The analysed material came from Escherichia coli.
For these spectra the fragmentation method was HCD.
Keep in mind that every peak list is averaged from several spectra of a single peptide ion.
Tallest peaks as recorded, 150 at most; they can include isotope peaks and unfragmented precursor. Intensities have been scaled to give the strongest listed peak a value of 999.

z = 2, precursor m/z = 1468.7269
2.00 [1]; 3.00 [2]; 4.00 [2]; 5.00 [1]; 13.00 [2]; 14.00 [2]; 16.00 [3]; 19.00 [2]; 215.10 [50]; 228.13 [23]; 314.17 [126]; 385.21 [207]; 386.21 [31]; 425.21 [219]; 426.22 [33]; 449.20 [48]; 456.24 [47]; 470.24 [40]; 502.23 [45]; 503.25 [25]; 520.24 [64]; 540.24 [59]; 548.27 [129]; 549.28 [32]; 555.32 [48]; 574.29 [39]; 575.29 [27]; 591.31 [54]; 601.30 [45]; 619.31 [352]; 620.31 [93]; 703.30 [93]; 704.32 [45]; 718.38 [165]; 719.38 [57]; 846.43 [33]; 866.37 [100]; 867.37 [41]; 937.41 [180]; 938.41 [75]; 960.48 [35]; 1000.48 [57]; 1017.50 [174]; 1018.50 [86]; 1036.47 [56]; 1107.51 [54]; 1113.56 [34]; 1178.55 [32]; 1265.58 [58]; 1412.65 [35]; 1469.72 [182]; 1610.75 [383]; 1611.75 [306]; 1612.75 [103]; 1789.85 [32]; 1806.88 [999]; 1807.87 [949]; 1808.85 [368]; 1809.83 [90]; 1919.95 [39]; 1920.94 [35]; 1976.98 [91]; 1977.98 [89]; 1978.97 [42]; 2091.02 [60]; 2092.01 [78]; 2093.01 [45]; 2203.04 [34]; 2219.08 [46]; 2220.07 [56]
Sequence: DVVAYAVQNGIPVPTFSAAVAYYDSYR (0.99)
PTMs: none
Formula: C136H198N32O41
Monoisotopic mass: 2935.4392 Da
Matched intensity: 91%
Residues whose order the peaks leave open: D1-V2, P12-V13, P14-T15, S25-R27
Interpreted peaks:
1806.88: y16
1807.87: y16 isotope
1610.75: y14
1808.85: y16 2nd isotope
619.31: b6
1611.75: y14 isotope
425.21: y3
385.21: b4
937.41: y7
1017.50: b10
718.38: b7
548.27: b5
314.17: b3
1612.75: y14 2nd isotope
866.37: y6
703.30: y5
620.31: b6 isotope
1976.98: y18
1809.83: y16 3rd isotope
1977.98: y18 isotope
1018.50: b10 isotope
2092.01: y19 isotope
938.41: y7 isotope
2091.02: y19
540.24: y4
1265.58: y11
1000.48: b10-NH3
719.38: b7 isotope
2220.07: y20 isotope
1036.47: y8
1107.51: y9
591.31: a6
215.10: b2
2219.08: y20
601.30: b6-H2O
2093.01: y19 2nd isotope
1978.97: y18 2nd isotope
867.37: y6 isotope
1919.95: y17
1412.65: y12
960.48: b9
1920.94: y17 isotope
1113.56: b11-NH3
426.22: y3 isotope
846.43: b8
549.28: b5 isotope
1178.55: y10
1789.85: y16-NH3
386.21: b4 isotope
575.29: internal PTFSAA
228.13: internal VQ